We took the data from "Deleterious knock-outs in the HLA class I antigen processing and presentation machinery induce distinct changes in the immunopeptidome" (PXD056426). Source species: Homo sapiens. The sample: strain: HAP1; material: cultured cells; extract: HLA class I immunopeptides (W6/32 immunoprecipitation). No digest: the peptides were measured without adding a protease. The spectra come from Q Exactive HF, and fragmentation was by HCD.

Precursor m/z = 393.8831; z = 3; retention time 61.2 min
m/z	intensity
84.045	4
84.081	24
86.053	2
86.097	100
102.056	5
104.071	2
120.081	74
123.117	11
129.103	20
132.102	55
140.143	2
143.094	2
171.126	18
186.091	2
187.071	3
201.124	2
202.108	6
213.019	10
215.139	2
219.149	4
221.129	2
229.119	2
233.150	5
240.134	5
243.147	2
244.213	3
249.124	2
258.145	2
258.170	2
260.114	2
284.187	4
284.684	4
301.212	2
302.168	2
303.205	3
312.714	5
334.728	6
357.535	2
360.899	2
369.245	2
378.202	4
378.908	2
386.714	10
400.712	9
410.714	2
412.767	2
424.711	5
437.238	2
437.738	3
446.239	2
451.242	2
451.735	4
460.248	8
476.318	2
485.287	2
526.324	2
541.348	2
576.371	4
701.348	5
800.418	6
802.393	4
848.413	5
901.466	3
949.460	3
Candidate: KEKEGEVFTL (99%)
Modifications: none | Chemical formula: C53H86N12O18 | Precursor error: +7.8 ppm | Bonds covered: 5 of 9 | Measured neutral mass: 1178.627 Da
Ion assignments:
84.045	4	E-H2O immonium
84.081	24	K-NH3 immonium
86.053	2	?
86.097	100	L/I immonium
102.056	5	E immonium
104.071	2	?
120.081	74	F immonium
123.117	11	?
129.103	20	?
132.102	55	y1
140.143	2	?
143.094	2	?
171.126	18	?
186.091	2	?
187.071	3	EG internal
201.124	2	EV-CO internal
202.108	6	?
213.019	10	?
215.139	2	y2-H2O
219.149	4	?
221.129	2	FT-CO internal
229.119	2	EV internal
233.150	5	y2
240.134	5	b2-H2O
243.147	2	?
244.213	3	?
249.124	2	FT internal
258.145	2	b2
258.170	2	?
260.114	2	?
284.187	4	?
284.684	4	?
301.212	2	?
302.168	2	?
303.205	3	?
312.714	5	?
334.728	6	?
357.535	2	?
360.899	2	?
369.245	2	?
378.202	4	?
378.908	2	?
386.714	10	?
400.712	9	b7++
410.714	2	?
412.767	2	?
424.711	5	?
437.238	2	?
437.738	3	?
446.239	2	?
451.242	2	?
451.735	4	?
460.248	8	?
476.318	2	?
485.287	2	?
526.324	2	?
541.348	2	?
576.371	4	?
701.348	5	b6
800.418	6	b7
802.393	4	?
848.413	5	?
901.466	3	?
949.460	3	?